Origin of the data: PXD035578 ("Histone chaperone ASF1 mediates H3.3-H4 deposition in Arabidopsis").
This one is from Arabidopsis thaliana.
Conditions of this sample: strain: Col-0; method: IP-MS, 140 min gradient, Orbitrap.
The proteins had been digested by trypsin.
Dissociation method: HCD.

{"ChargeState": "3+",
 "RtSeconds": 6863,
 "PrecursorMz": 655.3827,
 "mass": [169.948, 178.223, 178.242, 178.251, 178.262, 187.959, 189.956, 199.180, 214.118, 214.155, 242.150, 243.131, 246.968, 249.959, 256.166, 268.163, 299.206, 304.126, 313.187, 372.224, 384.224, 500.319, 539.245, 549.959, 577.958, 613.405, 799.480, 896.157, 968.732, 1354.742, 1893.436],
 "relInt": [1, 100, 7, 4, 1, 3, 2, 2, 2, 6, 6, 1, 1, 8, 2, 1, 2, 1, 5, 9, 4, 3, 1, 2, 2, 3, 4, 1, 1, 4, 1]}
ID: [+57.0215]-LAAAILGGVDNIWIKPGAK, probability 0.40
Precursor neutral mass: 1963.126 Da
Labelled peaks: y4 = 372.224 | y5 +K = 500.319 | y6 +I = 613.405 | y7 +W = 799.480 | y13 = 1354.742 | b2 +[+57.0215]-LA = 242.150 | b3 +A = 313.187 | b4 +A = 384.224 | a2 = 214.155 | internal AAA = 214.118 | internal AAI = 256.166